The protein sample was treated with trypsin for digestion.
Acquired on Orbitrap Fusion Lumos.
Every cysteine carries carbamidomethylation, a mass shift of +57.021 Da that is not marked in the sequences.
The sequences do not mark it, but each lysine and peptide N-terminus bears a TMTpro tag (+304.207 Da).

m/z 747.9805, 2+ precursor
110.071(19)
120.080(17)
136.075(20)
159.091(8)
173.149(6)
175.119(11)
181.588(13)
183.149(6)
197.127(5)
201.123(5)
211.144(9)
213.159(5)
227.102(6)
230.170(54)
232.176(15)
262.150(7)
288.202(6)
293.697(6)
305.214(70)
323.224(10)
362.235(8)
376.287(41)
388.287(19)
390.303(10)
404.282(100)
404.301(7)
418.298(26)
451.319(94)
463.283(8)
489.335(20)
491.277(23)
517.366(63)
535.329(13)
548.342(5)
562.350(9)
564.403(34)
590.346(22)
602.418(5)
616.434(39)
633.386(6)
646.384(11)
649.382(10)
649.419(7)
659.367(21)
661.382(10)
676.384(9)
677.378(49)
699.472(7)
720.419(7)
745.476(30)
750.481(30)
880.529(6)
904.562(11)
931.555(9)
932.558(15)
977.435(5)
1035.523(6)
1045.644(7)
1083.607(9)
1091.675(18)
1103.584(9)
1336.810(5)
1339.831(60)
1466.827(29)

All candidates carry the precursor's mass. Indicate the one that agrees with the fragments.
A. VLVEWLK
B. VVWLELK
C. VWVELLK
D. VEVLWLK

Final answer: A, VLVEWLK.

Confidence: firm, 98%
Marked peaks:
m/z 159.09: imm. W
m/z 305.21: cleaved tag
m/z 376.29: a1
m/z 404.28: b1
m/z 451.32: y1
m/z 517.37: b2
m/z 564.40: y2
m/z 616.43: b3
m/z 745.48: b4
m/z 750.48: y3
m/z 931.56: b5
m/z 1091.68: y6